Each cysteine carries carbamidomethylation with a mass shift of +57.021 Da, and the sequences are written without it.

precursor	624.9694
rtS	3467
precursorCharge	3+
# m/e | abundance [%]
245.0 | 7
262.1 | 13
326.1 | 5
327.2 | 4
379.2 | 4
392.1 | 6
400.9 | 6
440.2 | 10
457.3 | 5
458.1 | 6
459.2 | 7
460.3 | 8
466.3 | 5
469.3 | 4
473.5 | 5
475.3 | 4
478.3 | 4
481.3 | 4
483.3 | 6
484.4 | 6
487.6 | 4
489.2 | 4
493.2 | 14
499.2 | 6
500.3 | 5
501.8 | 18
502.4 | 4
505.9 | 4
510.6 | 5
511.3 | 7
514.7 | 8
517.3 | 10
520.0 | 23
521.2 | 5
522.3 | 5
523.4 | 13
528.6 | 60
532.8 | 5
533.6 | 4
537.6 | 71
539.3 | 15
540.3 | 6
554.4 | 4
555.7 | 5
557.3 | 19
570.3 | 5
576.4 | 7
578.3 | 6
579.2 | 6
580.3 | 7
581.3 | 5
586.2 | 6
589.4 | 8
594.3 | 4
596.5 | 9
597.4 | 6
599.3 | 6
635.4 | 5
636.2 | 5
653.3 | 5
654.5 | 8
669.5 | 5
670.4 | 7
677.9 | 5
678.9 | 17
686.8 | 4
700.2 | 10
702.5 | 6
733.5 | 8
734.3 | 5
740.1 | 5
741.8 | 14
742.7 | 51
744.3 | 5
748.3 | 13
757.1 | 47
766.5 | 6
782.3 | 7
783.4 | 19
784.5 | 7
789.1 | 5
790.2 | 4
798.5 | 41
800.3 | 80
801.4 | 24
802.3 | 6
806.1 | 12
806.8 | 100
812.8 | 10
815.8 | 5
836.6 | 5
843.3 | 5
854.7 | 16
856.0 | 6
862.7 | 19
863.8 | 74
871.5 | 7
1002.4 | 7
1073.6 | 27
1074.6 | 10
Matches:
1) TSSQIGKDNAAPVENVNE (confidence 0.99)
Molecular formula: C76H125N23O32
Calculated monoisotopic mass: 1871.8861 Da
Species: Schizosaccharomyces pombe
Measured neutral mass: 1871.886 Da
Fragment ions:
* 262.1 = y2
* 475.3 = y4
* 800.3 = y7
* 871.5 = y8
* 678.9 = y13^2
* 517.3 = b5
* 702.5 = b7
* 1002.4 = b10
* 501.8 = b10^2
* 1073.6 = b11
* 537.6 = b11^2
* 700.2 = b14^2
* 757.1 = b15^2
* 806.8 = b16^2
* 863.8 = b17^2
* 783.4 = y7-NH3
* 557.3 = b6-NH3
* 493.2 = b10-NH3^2 or b10-H2O^2
* 748.3 = b15-NH3^2 or b15-H2O^2
* 784.5 = y7-NH3 iso1
* 801.4 = y7 iso1
* 1074.6 = b11 iso1

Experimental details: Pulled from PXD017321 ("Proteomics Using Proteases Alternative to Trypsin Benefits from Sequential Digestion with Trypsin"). Taxonomy: Schizosaccharomyces pombe OY26. Experimental condition: strain: oy26; material: whole cell lysate; extract: in-gel digest with GluC. enzyme=Glu-C. Recorded with CID fragmentation (instrument: LTQ Orbitrap Elite). Low-resolution MS/MS; allow 0.5 m/z on fragment masses.